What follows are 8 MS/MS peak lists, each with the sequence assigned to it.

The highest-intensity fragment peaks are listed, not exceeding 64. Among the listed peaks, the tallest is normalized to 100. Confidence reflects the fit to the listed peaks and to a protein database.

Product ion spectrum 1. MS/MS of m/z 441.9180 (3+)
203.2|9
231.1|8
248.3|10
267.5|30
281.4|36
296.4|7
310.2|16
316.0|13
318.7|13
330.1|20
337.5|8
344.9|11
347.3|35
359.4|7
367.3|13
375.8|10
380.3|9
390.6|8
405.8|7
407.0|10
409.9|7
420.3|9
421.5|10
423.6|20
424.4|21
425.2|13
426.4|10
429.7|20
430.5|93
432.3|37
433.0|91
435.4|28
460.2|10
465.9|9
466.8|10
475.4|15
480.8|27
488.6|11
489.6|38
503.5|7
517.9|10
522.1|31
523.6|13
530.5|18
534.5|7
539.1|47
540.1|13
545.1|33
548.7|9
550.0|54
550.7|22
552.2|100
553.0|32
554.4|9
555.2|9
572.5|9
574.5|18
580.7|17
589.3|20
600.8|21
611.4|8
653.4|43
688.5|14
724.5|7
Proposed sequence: SHLINANNIVTK
Certainty: 0.99
Ions assigned:
203.2|9 unassigned
231.1|8 unassigned
248.3|10 y2
267.5|30 unassigned
281.4|36 unassigned
296.4|7 unassigned
310.2|16 unassigned
316.0|13 unassigned
318.7|13 b6^2
330.1|20 unassigned
337.5|8 unassigned
344.9|11 y6^2
347.3|35 y3
359.4|7 unassigned
367.3|13 unassigned
375.8|10 b7^2
380.3|9 y7^2
390.6|8 unassigned
405.8|7 unassigned
407.0|10 unassigned
409.9|7 unassigned
420.3|9 unassigned
421.5|10 unassigned
423.6|20 unassigned
424.4|21 unassigned
425.2|13 unassigned
426.4|10 unassigned
429.7|20 unassigned
430.5|93 unassigned
432.3|37 unassigned
433.0|91 b8^2
435.4|28 unassigned
460.2|10 y4
465.9|9 unassigned
466.8|10 unassigned
475.4|15 unassigned
480.8|27 unassigned
488.6|11 unassigned
489.6|38 b9^2
503.5|7 unassigned
517.9|10 unassigned
522.1|31 unassigned
523.6|13 unassigned
530.5|18 unassigned
534.5|7 unassigned
539.1|47 b10^2
540.1|13 unassigned
545.1|33 unassigned
548.7|9 unassigned
550.0|54 unassigned
550.7|22 y10^2
552.2|100 unassigned
553.0|32 unassigned
554.4|9 unassigned
555.2|9 unassigned
572.5|9 unassigned
574.5|18 y5
580.7|17 unassigned
589.3|20 b11^2
600.8|21 unassigned
611.4|8 unassigned
653.4|43 unassigned
688.5|14 y6
724.5|7 unassigned

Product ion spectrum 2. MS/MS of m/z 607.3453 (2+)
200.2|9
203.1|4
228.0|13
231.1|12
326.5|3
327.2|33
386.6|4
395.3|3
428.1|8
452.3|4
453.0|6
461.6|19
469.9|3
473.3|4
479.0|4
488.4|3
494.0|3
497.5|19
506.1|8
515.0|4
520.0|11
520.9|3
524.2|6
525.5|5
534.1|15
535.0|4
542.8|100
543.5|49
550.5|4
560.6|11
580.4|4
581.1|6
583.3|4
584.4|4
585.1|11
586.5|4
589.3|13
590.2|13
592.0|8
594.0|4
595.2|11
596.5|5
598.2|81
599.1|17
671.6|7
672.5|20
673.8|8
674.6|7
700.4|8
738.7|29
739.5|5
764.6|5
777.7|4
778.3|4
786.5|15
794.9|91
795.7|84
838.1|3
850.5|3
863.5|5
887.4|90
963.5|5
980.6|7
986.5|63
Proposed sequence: NLVTNPDLLSK
Certainty: 0.99
Ions assigned:
200.2|9 a2
203.1|4 unassigned
228.0|13 b2
231.1|12 unassigned
326.5|3 unassigned
327.2|33 b3
386.6|4 unassigned
395.3|3 unassigned
428.1|8 unassigned
452.3|4 unassigned
453.0|6 unassigned
461.6|19 unassigned
469.9|3 unassigned
473.3|4 unassigned
479.0|4 unassigned
488.4|3 unassigned
494.0|3 unassigned
497.5|19 unassigned
506.1|8 unassigned
515.0|4 unassigned
520.0|11 unassigned
520.9|3 unassigned
524.2|6 b5-H2O
525.5|5 unassigned
534.1|15 unassigned
535.0|4 unassigned
542.8|100 unassigned
543.5|49 unassigned
550.5|4 unassigned
560.6|11 unassigned
580.4|4 unassigned
581.1|6 unassigned
583.3|4 unassigned
584.4|4 unassigned
585.1|11 unassigned
586.5|4 unassigned
589.3|13 unassigned
590.2|13 unassigned
592.0|8 unassigned
594.0|4 unassigned
595.2|11 unassigned
596.5|5 unassigned
598.2|81 p-H2O^2
599.1|17 unassigned
671.6|7 unassigned
672.5|20 y6
673.8|8 unassigned
674.6|7 unassigned
700.4|8 unassigned
738.7|29 unassigned
739.5|5 unassigned
764.6|5 unassigned
777.7|4 unassigned
778.3|4 unassigned
786.5|15 y7
794.9|91 unassigned
795.7|84 unassigned
838.1|3 unassigned
850.5|3 b8-NH3
863.5|5 unassigned
887.4|90 y8
963.5|5 b9-NH3
980.6|7 b9
986.5|63 y9

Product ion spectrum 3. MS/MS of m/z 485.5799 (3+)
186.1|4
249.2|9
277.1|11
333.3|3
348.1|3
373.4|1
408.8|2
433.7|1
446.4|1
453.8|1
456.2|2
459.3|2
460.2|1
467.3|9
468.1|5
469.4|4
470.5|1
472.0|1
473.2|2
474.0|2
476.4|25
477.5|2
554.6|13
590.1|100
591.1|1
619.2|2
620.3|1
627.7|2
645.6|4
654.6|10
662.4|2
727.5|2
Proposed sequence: FEAFGSAGNADKIK
Certainty: 0.90
Ions assigned:
186.1|4 unassigned
249.2|9 a2 or y7^3
277.1|11 b2
333.3|3 unassigned
348.1|3 b3
373.4|1 unassigned
408.8|2 unassigned
433.7|1 unassigned
446.4|1 unassigned
453.8|1 unassigned
456.2|2 unassigned
459.3|2 unassigned
460.2|1 unassigned
467.3|9 unassigned
468.1|5 unassigned
469.4|4 unassigned
470.5|1 unassigned
472.0|1 unassigned
473.2|2 unassigned
474.0|2 unassigned
476.4|25 unassigned
477.5|2 unassigned
554.6|13 y11^2
590.1|100 y12^2
591.1|1 unassigned
619.2|2 unassigned
620.3|1 unassigned
627.7|2 unassigned
645.6|4 unassigned
654.6|10 y13^2
662.4|2 unassigned
727.5|2 unassigned

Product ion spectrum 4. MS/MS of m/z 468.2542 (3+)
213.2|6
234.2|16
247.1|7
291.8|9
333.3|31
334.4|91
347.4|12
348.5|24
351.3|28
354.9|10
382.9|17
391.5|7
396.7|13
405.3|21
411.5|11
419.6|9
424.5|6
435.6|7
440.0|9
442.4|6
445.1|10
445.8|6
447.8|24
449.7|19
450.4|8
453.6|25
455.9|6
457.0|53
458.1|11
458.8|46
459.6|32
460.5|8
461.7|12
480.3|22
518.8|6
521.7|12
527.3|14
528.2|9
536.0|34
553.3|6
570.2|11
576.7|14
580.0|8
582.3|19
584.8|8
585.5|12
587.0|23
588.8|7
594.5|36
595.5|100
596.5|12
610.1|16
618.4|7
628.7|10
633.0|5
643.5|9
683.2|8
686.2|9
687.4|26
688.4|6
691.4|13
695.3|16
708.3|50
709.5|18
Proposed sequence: AYHLPINNFVSK
Certainty: 0.99
Ions assigned:
213.2|6 unassigned
234.2|16 y2
247.1|7 unassigned
291.8|9 b5^2
333.3|31 y3
334.4|91 unassigned
347.4|12 unassigned
348.5|24 b6^2
351.3|28 unassigned
354.9|10 y6^2
382.9|17 unassigned
391.5|7 unassigned
396.7|13 unassigned
405.3|21 b7^2
411.5|11 y7^2
419.6|9 unassigned
424.5|6 unassigned
435.6|7 unassigned
440.0|9 unassigned
442.4|6 unassigned
445.1|10 unassigned
445.8|6 unassigned
447.8|24 unassigned
449.7|19 unassigned
450.4|8 unassigned
453.6|25 unassigned
455.9|6 unassigned
457.0|53 unassigned
458.1|11 unassigned
458.8|46 unassigned
459.6|32 unassigned
460.5|8 unassigned
461.7|12 unassigned
480.3|22 y4
518.8|6 unassigned
521.7|12 unassigned
527.3|14 unassigned
528.2|9 unassigned
536.0|34 b9^2
553.3|6 unassigned
570.2|11 unassigned
576.7|14 unassigned
580.0|8 unassigned
582.3|19 b5
584.8|8 y10^2
585.5|12 unassigned
587.0|23 unassigned
588.8|7 unassigned
594.5|36 y5
595.5|100 unassigned
596.5|12 unassigned
610.1|16 unassigned
618.4|7 unassigned
628.7|10 unassigned
633.0|5 unassigned
643.5|9 unassigned
683.2|8 unassigned
686.2|9 unassigned
687.4|26 unassigned
688.4|6 unassigned
691.4|13 unassigned
695.3|16 b6
708.3|50 y6
709.5|18 y6 M+1

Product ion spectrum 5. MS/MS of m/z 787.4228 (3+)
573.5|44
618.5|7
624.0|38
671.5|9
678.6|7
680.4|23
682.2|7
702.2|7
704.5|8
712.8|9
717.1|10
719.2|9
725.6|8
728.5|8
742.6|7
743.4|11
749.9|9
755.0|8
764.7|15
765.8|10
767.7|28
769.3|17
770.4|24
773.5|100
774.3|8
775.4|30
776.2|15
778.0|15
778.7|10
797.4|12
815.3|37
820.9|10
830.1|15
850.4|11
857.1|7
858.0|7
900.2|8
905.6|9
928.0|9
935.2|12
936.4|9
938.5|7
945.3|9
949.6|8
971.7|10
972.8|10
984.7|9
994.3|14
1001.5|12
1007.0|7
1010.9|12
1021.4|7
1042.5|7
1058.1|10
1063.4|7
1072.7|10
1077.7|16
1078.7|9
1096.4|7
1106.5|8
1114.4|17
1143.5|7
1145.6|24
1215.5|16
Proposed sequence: TDLSATLLWLTPIFQQLEDR
Certainty: 0.90
Ions assigned:
573.5|44 y9^2
618.5|7 unassigned
624.0|38 y10^2
671.5|9 unassigned
678.6|7 unassigned
680.4|23 y11^2
682.2|7 unassigned
702.2|7 b7
704.5|8 unassigned
712.8|9 unassigned
717.1|10 unassigned
719.2|9 unassigned
725.6|8 unassigned
728.5|8 unassigned
742.6|7 unassigned
743.4|11 unassigned
749.9|9 unassigned
755.0|8 unassigned
764.7|15 unassigned
765.8|10 unassigned
767.7|28 unassigned
769.3|17 unassigned
770.4|24 unassigned
773.5|100 y12^2
774.3|8 unassigned
775.4|30 unassigned
776.2|15 unassigned
778.0|15 unassigned
778.7|10 unassigned
797.4|12 unassigned
815.3|37 b8
820.9|10 unassigned
830.1|15 y13^2
850.4|11 unassigned
857.1|7 unassigned
858.0|7 unassigned
900.2|8 unassigned
905.6|9 unassigned
928.0|9 unassigned
935.2|12 y7
936.4|9 unassigned
938.5|7 unassigned
945.3|9 unassigned
949.6|8 unassigned
971.7|10 unassigned
972.8|10 unassigned
984.7|9 unassigned
994.3|14 unassigned
1001.5|12 b9
1007.0|7 y17-H2O^2
1010.9|12 unassigned
1021.4|7 unassigned
1042.5|7 unassigned
1058.1|10 unassigned
1063.4|7 y18-H2O^2
1072.7|10 y18^2
1077.7|16 unassigned
1078.7|9 unassigned
1096.4|7 b10-H2O
1106.5|8 unassigned
1114.4|17 b10
1143.5|7 unassigned
1145.6|24 y9
1215.5|16 b11

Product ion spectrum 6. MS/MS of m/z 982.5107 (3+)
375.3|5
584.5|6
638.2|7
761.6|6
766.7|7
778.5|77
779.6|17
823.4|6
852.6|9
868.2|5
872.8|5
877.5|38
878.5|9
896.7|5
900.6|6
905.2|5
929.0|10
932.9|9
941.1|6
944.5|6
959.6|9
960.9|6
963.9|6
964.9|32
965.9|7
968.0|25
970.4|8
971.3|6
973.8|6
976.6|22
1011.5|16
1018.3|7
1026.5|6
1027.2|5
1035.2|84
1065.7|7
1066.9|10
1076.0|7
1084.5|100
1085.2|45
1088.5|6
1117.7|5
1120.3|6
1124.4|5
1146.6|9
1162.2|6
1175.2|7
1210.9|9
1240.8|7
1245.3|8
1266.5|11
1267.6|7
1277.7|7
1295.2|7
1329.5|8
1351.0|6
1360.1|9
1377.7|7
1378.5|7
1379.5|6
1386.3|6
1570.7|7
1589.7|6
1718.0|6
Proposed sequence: HLGADQYLIPDFVTTQGIVVPSYAANR
Certainty: 0.90
Ions assigned:
375.3|5 unassigned
584.5|6 unassigned
638.2|7 unassigned
761.6|6 unassigned
766.7|7 unassigned
778.5|77 y7
779.6|17 y7 M+1
823.4|6 unassigned
852.6|9 unassigned
868.2|5 unassigned
872.8|5 unassigned
877.5|38 y8
878.5|9 y8 M+1
896.7|5 unassigned
900.6|6 b16^2
905.2|5 unassigned
929.0|10 b17^2
932.9|9 unassigned
941.1|6 unassigned
944.5|6 unassigned
959.6|9 unassigned
960.9|6 unassigned
963.9|6 unassigned
964.9|32 unassigned
965.9|7 unassigned
968.0|25 y18^2
970.4|8 unassigned
971.3|6 unassigned
973.8|6 unassigned
976.6|22 unassigned
1011.5|16 b9
1018.3|7 unassigned
1026.5|6 unassigned
1027.2|5 unassigned
1035.2|84 b19^2
1065.7|7 unassigned
1066.9|10 unassigned
1076.0|7 unassigned
1084.5|100 b20^2
1085.2|45 unassigned
1088.5|6 unassigned
1117.7|5 unassigned
1120.3|6 unassigned
1124.4|5 unassigned
1146.6|9 y11
1162.2|6 unassigned
1175.2|7 unassigned
1210.9|9 unassigned
1240.8|7 unassigned
1245.3|8 unassigned
1266.5|11 unassigned
1267.6|7 unassigned
1277.7|7 unassigned
1295.2|7 unassigned
1329.5|8 unassigned
1351.0|6 unassigned
1360.1|9 unassigned
1377.7|7 unassigned
1378.5|7 unassigned
1379.5|6 unassigned
1386.3|6 b26^2
1570.7|7 b14
1589.7|6 unassigned
1718.0|6 unassigned

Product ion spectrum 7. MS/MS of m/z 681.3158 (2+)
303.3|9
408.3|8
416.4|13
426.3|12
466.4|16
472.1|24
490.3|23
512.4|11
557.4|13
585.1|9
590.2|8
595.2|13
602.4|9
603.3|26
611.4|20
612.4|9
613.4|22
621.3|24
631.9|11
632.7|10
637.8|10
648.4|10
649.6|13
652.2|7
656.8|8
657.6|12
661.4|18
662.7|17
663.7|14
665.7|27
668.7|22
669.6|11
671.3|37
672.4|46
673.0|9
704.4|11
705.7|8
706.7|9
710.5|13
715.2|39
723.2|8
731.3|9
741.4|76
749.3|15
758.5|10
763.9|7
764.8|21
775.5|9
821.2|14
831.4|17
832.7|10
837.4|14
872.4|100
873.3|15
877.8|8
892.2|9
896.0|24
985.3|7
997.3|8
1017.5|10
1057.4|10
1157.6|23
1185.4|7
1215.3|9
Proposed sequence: GM(+15.99)DGIMGAFTFAK
Certainty: 0.99
Ions assigned:
303.3|9 unassigned
408.3|8 unassigned
416.4|13 unassigned
426.3|12 unassigned
466.4|16 y4
472.1|24 unassigned
490.3|23 b5
512.4|11 unassigned
557.4|13 unassigned
585.1|9 unassigned
590.2|8 unassigned
595.2|13 unassigned
602.4|9 unassigned
603.3|26 b6-H2O
611.4|20 unassigned
612.4|9 unassigned
613.4|22 y5
621.3|24 b6
631.9|11 unassigned
632.7|10 unassigned
637.8|10 unassigned
648.4|10 unassigned
649.6|13 unassigned
652.2|7 unassigned
656.8|8 unassigned
657.6|12 unassigned
661.4|18 unassigned
662.7|17 unassigned
663.7|14 unassigned
665.7|27 unassigned
668.7|22 unassigned
669.6|11 unassigned
671.3|37 unassigned
672.4|46 p-H2O^2
673.0|9 unassigned
704.4|11 unassigned
705.7|8 unassigned
706.7|9 unassigned
710.5|13 unassigned
715.2|39 unassigned
723.2|8 unassigned
731.3|9 b8-H2O
741.4|76 y7
749.3|15 b8
758.5|10 unassigned
763.9|7 unassigned
764.8|21 unassigned
775.5|9 unassigned
821.2|14 unassigned
831.4|17 unassigned
832.7|10 unassigned
837.4|14 unassigned
872.4|100 y8
873.3|15 y8 M+1
877.8|8 unassigned
892.2|9 unassigned
896.0|24 unassigned
985.3|7 unassigned
997.3|8 b10
1017.5|10 unassigned
1057.4|10 unassigned
1157.6|23 y11
1185.4|7 unassigned
1215.3|9 unassigned

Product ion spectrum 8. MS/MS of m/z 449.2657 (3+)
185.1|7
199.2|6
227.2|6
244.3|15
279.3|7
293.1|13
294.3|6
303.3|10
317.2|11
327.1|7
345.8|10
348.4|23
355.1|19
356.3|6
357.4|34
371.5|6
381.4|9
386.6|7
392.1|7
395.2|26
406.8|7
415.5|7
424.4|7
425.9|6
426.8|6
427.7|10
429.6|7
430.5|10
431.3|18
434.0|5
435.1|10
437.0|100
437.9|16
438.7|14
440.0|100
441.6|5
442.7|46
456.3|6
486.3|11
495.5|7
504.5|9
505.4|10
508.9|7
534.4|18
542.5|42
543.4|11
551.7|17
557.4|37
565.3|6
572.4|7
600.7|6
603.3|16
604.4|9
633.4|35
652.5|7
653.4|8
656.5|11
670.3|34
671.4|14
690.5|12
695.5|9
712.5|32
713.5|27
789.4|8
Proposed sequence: KGQYGVGVTVLPK
Certainty: 0.99
Ions assigned:
185.1|7 unassigned
199.2|6 unassigned
227.2|6 y2-NH3
244.3|15 y2
279.3|7 y5^2
293.1|13 unassigned
294.3|6 unassigned
303.3|10 unassigned
317.2|11 b6^2
327.1|7 unassigned
345.8|10 b7^2
348.4|23 y7-H2O^2
355.1|19 unassigned
356.3|6 unassigned
357.4|34 y3
371.5|6 unassigned
381.4|9 unassigned
386.6|7 unassigned
392.1|7 unassigned
395.2|26 b8^2
406.8|7 y8^2
415.5|7 unassigned
424.4|7 unassigned
425.9|6 unassigned
426.8|6 unassigned
427.7|10 unassigned
429.6|7 unassigned
430.5|10 unassigned
431.3|18 unassigned
434.0|5 unassigned
435.1|10 unassigned
437.0|100 b9-H2O^2
437.9|16 unassigned
438.7|14 unassigned
440.0|100 unassigned
441.6|5 unassigned
442.7|46 unassigned
456.3|6 y4
486.3|11 b10-H2O^2
495.5|7 b10^2
504.5|9 unassigned
505.4|10 unassigned
508.9|7 unassigned
534.4|18 b5
542.5|42 unassigned
543.4|11 unassigned
551.7|17 b11^2
557.4|37 y5
565.3|6 unassigned
572.4|7 unassigned
600.7|6 unassigned
603.3|16 unassigned
604.4|9 unassigned
633.4|35 b6
652.5|7 unassigned
653.4|8 unassigned
656.5|11 y6
670.3|34 unassigned
671.4|14 unassigned
690.5|12 b7
695.5|9 unassigned
712.5|32 unassigned
713.5|27 unassigned
789.4|8 unassigned

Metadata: Species in the dataset: Bathymodiolus thermophilus and Bathymodiolus azoricus. Experimental condition: material: gill tissue. The protease used was trypsin. MS2 resolution: low (0.5 m/z tolerance).